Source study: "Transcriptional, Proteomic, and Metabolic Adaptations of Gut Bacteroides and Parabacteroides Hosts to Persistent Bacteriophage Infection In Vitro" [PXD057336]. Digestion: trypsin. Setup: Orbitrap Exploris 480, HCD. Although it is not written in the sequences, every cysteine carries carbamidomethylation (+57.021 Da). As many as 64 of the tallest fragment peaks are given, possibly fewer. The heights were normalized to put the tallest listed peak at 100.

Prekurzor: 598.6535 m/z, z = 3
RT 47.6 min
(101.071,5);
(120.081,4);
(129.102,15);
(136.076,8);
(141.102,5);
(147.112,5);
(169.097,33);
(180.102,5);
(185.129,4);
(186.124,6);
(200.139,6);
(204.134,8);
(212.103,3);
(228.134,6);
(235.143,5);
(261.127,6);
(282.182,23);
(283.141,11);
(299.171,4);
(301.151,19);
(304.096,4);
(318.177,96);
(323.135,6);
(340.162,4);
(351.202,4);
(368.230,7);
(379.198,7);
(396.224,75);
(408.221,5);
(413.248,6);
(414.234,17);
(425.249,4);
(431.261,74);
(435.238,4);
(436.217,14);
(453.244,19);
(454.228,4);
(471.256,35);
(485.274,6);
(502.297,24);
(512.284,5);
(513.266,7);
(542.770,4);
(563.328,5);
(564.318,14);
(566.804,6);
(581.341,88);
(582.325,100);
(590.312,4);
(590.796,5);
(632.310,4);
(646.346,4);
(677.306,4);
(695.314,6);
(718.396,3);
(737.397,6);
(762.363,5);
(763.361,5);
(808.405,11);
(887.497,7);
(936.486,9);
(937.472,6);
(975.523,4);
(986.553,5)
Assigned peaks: {"y1 +K": 147.112, "y5": 646.346, "y7 +QI": 887.497, "y8 +V": 986.553, "b4++": 212.103, "b7 +GQS": 695.314, "b8 +I": 808.405, "b9++ +V": 454.228, "y1-H2O": 129.102, "y7-H2O++": 435.238, "y8-NH3++": 485.274, "b7-H2O": 677.306, "Imm-Q": 101.071}
Top candidate: HLGDGQSIVQIENQKK
Estimated probability: 90%
Molecular formula: C76H128N24O26
Monoisotopic mass: 1792.9432 Da
Error: -2.5 ppm
Matched intensity: 9%
Backbone bonds with an ion: 6 of 15
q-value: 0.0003
Order not shown by the fragments: H1-D4, G5-S7, Q10-I11, E12-K15